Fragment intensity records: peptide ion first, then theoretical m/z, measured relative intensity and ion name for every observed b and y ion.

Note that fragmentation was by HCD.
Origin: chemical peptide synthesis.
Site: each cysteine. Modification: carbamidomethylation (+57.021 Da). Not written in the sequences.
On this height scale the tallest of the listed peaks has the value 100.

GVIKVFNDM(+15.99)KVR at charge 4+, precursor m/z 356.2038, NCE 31
mz 157.10 intensity 33 b2
mz 175.12 intensity 56 y1
mz 201.64 intensity 5 y3^2
mz 270.18 intensity 2 b3
mz 274.19 intensity 55 y2
mz 275.16 intensity 55 y4^2
mz 332.68 intensity 10 y5^2
mz 384.88 intensity 13 y9^3
mz 389.70 intensity 44 y6^2
mz 402.28 intensity 35 y3
mz 422.57 intensity 11 y10^3
mz 463.23 intensity 95 y7^2
mz 497.34 intensity 4 b5
mz 512.77 intensity 100 y8^2
mz 549.32 intensity 17 y4
mz 576.81 intensity 74 y9^2
mz 664.34 intensity 23 y5
mz 778.39 intensity 56 y6
mz 925.46 intensity 31 y7
mz 1024.52 intensity 10 y8

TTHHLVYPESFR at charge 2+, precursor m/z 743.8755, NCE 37
mz 175.12 intensity 24 y1
mz 203.10 intensity 1 b2
mz 322.19 intensity 4 y2
mz 340.16 intensity 43 b3
mz 409.22 intensity 24 y3
mz 449.23 intensity 25 y7^2
mz 477.22 intensity 23 b4
mz 538.26 intensity 4 y4
mz 574.30 intensity 8 y9^2
mz 590.30 intensity 14 b5
mz 635.31 intensity 36 y5
mz 642.83 intensity 2 y10^2
mz 689.37 intensity 7 b6
mz 798.38 intensity 50 y6
mz 852.44 intensity 3 b7
mz 897.45 intensity 83 y7
mz 1010.53 intensity 100 y8
mz 1147.59 intensity 58 y9
mz 1284.65 intensity 2 y10

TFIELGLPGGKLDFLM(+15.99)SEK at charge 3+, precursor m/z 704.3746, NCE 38
mz 147.11 intensity 12 y1
mz 249.12 intensity 100 b2
mz 276.16 intensity 6 y2
mz 362.21 intensity 13 b3
mz 363.19 intensity 19 y3
mz 491.25 intensity 7 b4
mz 510.22 intensity 11 y4
mz 563.79 intensity 2 y9^2
mz 592.30 intensity 3 y10^2
mz 620.82 intensity 8 y11^2
mz 623.31 intensity 7 y5
mz 661.36 intensity 2 b6
mz 669.34 intensity 61 y12^2
mz 725.88 intensity 3 y13^2
mz 754.39 intensity 3 y14^2
mz 770.38 intensity 13 y6
mz 801.45 intensity 1 b15^2
mz 810.94 intensity 3 y15^2
mz 875.46 intensity 2 y16^2
mz 885.40 intensity 13 y7
mz 932.00 intensity 1 y17^2
mz 998.49 intensity 14 y8
mz 1126.58 intensity 2 y9
mz 1183.60 intensity 4 y10
mz 1240.62 intensity 7 y11
mz 1337.68 intensity 25 y12
mz 1450.76 intensity 1 y13
mz 1507.78 intensity 1 y14

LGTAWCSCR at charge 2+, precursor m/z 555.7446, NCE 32
mz 171.11 intensity 15 b2
mz 175.12 intensity 7 y1
mz 272.16 intensity 16 b3
mz 291.61 intensity 1 y4^2
mz 335.15 intensity 4 y2
mz 343.20 intensity 4 b4
mz 384.65 intensity 16 y5^2
mz 420.17 intensity 3 y6^2
mz 422.18 intensity 24 y3
mz 470.69 intensity 2 y7^2
mz 499.20 intensity 1 y8^2
mz 529.28 intensity 2 b5
mz 582.21 intensity 77 y4
mz 689.31 intensity 1 b6
mz 768.29 intensity 100 y5
mz 839.33 intensity 40 y6
mz 940.38 intensity 14 y7
mz 997.40 intensity 33 y8

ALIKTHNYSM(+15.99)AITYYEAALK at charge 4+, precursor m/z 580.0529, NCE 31
mz 147.11 intensity 25 y1
mz 185.13 intensity 41 b2
mz 260.20 intensity 16 y2
mz 331.23 intensity 16 y3
mz 347.69 intensity 5 y6^2
mz 389.73 intensity 6 b7^2
mz 402.27 intensity 42 y4
mz 471.26 intensity 18 b8^2
mz 487.59 intensity 17 b13^3
mz 514.78 intensity 30 b9^2
mz 531.31 intensity 47 y5
mz 588.30 intensity 71 b10^2
mz 623.82 intensity 86 b11^2
mz 680.36 intensity 4 b12^2
mz 694.38 intensity 100 y6
mz 857.44 intensity 61 y7
mz 941.52 intensity 7 b8
mz 958.49 intensity 85 y8

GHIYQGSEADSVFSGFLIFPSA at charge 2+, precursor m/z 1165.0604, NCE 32
mz 177.09 intensity 12 y2
mz 195.09 intensity 10 b2
mz 274.14 intensity 100 y3
mz 308.17 intensity 12 b3
mz 421.21 intensity 35 y4
mz 471.24 intensity 4 b4
mz 573.25 intensity 2 b11^2
mz 599.29 intensity 5 b5
mz 622.78 intensity 1 b12^2
mz 656.32 intensity 2 b6
mz 696.31 intensity 1 b13^2
mz 739.83 intensity 1 b14^2
mz 743.35 intensity 1 b7
mz 768.34 intensity 1 b15^2
mz 841.88 intensity 1 b16^2
mz 872.39 intensity 2 b8
mz 898.42 intensity 1 b17^2
mz 943.43 intensity 2 b9
mz 1058.45 intensity 3 b10
mz 1145.49 intensity 2 b11
mz 1244.55 intensity 3 b12
mz 1391.62 intensity 1 b13
mz 1478.65 intensity 1 b14
mz 1535.68 intensity 1 b15
mz 1682.74 intensity 1 b16
mz 1795.83 intensity 1 b17
mz 1908.91 intensity 1 b18

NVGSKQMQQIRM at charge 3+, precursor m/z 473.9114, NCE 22
mz 150.06 intensity 5 y1
mz 214.12 intensity 11 b2
mz 306.16 intensity 1 y2
mz 419.24 intensity 2 y3
mz 437.22 intensity 1 b8^2
mz 531.78 intensity 3 y8^2
mz 547.30 intensity 4 y4
mz 575.30 intensity 4 y9^2
mz 603.81 intensity 100 y10^2
mz 653.34 intensity 4 y11^2
mz 675.36 intensity 2 y5
mz 806.40 intensity 2 y6
mz 934.46 intensity 2 y7

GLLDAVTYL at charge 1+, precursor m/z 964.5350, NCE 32
mz 171.11 intensity 51 b2
mz 284.20 intensity 34 b3
mz 295.17 intensity 46 y2
mz 396.21 intensity 12 y3
mz 399.22 intensity 82 b4
mz 470.26 intensity 100 b5
mz 495.28 intensity 3 y4
mz 569.33 intensity 30 b6
mz 670.38 intensity 23 b7
mz 833.44 intensity 8 b8

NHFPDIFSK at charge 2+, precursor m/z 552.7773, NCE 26
mz 147.11 intensity 10 y1
mz 234.14 intensity 21 y2
mz 252.11 intensity 100 b2
mz 381.21 intensity 11 y3
mz 399.18 intensity 53 b3
mz 436.21 intensity 1 b7^2
mz 479.72 intensity 1 b8^2
mz 494.30 intensity 21 y4
mz 495.76 intensity 35 y8^2
mz 609.32 intensity 2 y5
mz 611.26 intensity 10 b5
mz 706.38 intensity 88 y6
mz 724.34 intensity 10 b6
mz 853.45 intensity 88 y7
mz 871.41 intensity 9 b7
mz 958.44 intensity 4 b8